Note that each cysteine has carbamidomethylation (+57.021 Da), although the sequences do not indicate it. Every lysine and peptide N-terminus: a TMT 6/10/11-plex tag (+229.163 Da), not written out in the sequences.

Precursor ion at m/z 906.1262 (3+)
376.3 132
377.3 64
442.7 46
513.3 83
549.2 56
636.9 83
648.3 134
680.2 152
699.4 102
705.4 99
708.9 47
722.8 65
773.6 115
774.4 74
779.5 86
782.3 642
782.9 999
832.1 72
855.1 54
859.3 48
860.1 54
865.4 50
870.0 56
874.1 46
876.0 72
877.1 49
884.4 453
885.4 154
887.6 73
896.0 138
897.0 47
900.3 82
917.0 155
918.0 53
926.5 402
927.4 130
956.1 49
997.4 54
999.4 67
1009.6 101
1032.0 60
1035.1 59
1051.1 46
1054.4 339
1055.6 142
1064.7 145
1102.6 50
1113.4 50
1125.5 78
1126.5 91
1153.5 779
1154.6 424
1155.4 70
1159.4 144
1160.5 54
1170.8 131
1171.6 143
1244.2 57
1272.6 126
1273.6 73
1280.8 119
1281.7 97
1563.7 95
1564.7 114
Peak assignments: y1 = 376.3 | y2 = 513.3 | y3 = 699.4 | y5 = 884.4 | y5++ = 442.7 | y6 = 999.4 | y7 = 1159.4 | y8 = 1272.6 | y8++ = 636.9 | y9++ = 705.4 | y11 = 1563.7 | y11++ = 782.3 | y12++ = 832.1 | y14++ = 896.0 | y16++ = 1035.1 | b3 = 549.2 | b4 = 648.3 | b6 = 926.5 | b7 = 997.4 | b8 = 1054.4 | b9 = 1153.5 | b12++ = 722.8 | b13++ = 779.5 | b15++ = 917.0 | b17++ = 1009.6 | b18++ = 1102.6 | y19++ or b19++ = 1170.8 | p-H2O+++ = 900.3 | y5 iso1 = 885.4 | b6 iso1 = 927.4 | b8 iso1 = 1055.6 | b9 iso1 = 1154.6 | y7 iso1 = 1160.5 | y8 iso1 = 1273.6 | y11 iso1 = 1564.7
Best hit: FTAVYDAGVPGHLCDGQWHK
ID confidence: near certain
Modifications: only the fixed ones
Molecular formula: C118[13C]8H184N30[15N]2O33S
Explained intensity: 66%
Bonds covered: 14 of 19
Source protein: Laminin subunit alpha-2 (LAMA2, P24043)
Position in protein: 3008-3027
Order taken from the database: F1-A3, Y5-D6, P10-G11, G16-Q17

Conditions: The sample analysed here came from Homo sapiens. Digest: trypsin. Instrument: Orbitrap Fusion (fragmentation by CID). MS2 resolution: low (0.5 m/z tolerance).